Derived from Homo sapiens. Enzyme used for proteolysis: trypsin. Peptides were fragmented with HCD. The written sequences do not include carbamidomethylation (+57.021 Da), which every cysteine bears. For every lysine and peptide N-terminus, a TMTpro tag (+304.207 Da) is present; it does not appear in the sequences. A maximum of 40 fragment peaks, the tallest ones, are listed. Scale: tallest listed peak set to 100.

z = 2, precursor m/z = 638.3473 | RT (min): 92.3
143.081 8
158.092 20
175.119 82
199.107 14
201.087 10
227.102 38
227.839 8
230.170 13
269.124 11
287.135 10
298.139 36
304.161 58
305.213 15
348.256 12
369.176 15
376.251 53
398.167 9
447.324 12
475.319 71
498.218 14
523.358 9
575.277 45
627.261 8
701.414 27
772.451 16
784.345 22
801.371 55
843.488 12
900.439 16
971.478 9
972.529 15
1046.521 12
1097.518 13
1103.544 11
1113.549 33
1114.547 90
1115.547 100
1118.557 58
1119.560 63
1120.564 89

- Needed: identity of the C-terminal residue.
  Arginine, symbol R.

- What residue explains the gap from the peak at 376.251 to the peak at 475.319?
  Taking the difference yields 99.068, in agreement with valine (V), residue mass 99.068.

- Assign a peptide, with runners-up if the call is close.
  #1 AVPEAAEER, probability 99%

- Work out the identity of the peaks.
  y1 at 175.119 | y2 at 304.161 | y5 at 575.277 | y7 at 801.371 | y8 at 900.439 | b1 at 376.251 | b2 at 475.319 | b4 at 701.414 | b5 at 772.451 | b6 at 843.488 | b7 at 972.529 | y1-NH3 at 158.092 | y2-NH3 at 287.135 | y7-NH3 at 784.345 | a1 at 348.256 | a2 at 447.324 | int. AA at 143.081 | int. PE-CO at 199.107 | int. EA at 201.087 | int. PE at 227.102 | int. PEA at 298.139 | int. PEAA at 369.176 | int. PEAAE at 498.218 | int. PEAAEE at 627.261 | intact tag at 305.213

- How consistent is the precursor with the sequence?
  Theory gives m/z 638.3468; the error is then +0.7 ppm.

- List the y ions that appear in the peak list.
  y1, y2, y5, y7 and y8.

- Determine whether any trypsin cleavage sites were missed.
  No missed cleavages.